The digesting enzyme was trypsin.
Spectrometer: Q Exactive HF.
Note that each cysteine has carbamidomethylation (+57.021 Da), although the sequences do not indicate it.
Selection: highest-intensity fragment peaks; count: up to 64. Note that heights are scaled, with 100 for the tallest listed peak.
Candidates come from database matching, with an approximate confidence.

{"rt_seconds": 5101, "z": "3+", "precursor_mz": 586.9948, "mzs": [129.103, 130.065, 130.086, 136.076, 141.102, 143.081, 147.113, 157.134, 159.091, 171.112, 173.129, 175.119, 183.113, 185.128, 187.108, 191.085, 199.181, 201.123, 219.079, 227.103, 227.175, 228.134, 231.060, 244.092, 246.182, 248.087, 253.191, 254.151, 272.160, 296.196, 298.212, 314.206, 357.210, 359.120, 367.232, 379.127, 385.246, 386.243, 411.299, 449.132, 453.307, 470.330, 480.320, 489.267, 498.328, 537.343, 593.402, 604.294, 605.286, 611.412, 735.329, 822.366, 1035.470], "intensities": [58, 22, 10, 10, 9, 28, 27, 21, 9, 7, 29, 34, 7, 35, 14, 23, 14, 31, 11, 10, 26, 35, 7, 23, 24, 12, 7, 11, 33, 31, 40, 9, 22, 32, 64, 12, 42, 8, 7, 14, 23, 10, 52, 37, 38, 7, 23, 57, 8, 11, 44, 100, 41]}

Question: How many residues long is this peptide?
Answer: Residue count: 17.

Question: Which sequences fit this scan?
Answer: LSLALLIGGVSMDDQVK
Certainty: very strong, 99%

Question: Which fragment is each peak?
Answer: 129.10 [y1-H2O], 130.09 [y1-NH3], 147.11 [y1], 157.13 [internal LA-CO], 171.11 [internal IG], 173.13 [a2], 183.11 [b2-H2O], 185.13 [internal LA], 187.11 [internal VS], 191.09 [internal SM-CO], 199.18 [internal LL-CO], 201.12 [b2], 219.08 [internal SM], 227.18 [internal LL], 228.13 [internal QV], 231.06 [internal DD], 244.09 [internal DQ], 246.18 [y2], 254.15 [internal SLA-H2O], 272.16 [internal SLA], 296.20 [b3-H2O], 298.21 [internal LAL], 314.21 [b3], 357.21 [y3-NH3], 359.12 [internal DDQ], 367.23 [b4-H2O], 385.25 [b4], 411.30 [internal LALL], 449.13 [internal SMDD], 470.33 [a5], 480.32 [b5-H2O], 489.27 [y4], 498.33 [b5], 593.40 [b6-H2O], 604.29 [y5], 611.41 [b6], 735.33 [y6], 822.37 [y7], 1035.47 [y10]

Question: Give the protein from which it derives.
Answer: DEAD-box ATP-dependent RNA helicase RhpA (HYPDE_35323, N0BE01, Hyphomicrobium denitrificans), residues 104 to 120.

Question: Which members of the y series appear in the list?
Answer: y1, y2, y4, y5, y6, y7 and y10.

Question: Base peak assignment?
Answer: The m/z 822.366 peak is y7, meaning the last 7 residues (SMDDQVK), charge 1+.